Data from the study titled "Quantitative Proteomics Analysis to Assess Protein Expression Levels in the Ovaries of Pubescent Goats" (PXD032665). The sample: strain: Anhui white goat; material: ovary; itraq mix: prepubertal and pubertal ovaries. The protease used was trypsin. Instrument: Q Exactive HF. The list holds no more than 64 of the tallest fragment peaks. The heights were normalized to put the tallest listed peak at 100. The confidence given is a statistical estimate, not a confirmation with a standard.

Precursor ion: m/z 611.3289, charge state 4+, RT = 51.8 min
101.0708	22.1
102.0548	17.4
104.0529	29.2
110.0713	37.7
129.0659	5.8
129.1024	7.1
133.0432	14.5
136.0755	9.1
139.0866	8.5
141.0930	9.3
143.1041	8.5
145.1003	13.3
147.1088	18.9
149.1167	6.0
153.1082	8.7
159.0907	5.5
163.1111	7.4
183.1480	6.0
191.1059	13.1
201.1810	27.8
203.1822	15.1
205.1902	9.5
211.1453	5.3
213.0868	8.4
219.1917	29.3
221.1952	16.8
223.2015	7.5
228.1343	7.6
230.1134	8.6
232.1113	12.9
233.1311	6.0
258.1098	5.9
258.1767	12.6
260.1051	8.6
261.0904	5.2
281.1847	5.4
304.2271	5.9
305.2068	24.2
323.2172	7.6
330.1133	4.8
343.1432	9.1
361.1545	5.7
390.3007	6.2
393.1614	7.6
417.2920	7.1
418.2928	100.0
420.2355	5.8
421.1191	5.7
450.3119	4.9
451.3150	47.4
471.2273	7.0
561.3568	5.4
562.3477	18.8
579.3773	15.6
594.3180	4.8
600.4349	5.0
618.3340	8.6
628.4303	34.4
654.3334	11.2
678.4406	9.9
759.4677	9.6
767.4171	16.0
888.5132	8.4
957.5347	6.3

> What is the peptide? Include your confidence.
{"(itraq8)-LPLMEC(cam)VQMTQEVQK(itraq8)": 0.99}

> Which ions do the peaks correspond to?
451.3150  y1
579.3773  y2
678.4406  y3
418.2928  b1
628.4303  b3
759.4677  b4
888.5132  b5
562.3477  y2-NH3
390.3007  a1
600.4349  a3
343.1432  internal QMT-H2O
361.1545  internal QMT
421.1191  internal MEC(cam)
471.2273  internal PLME
101.0708  Q immonium
102.0548  E immonium
104.0529  M immonium
133.0432  C(cam) immonium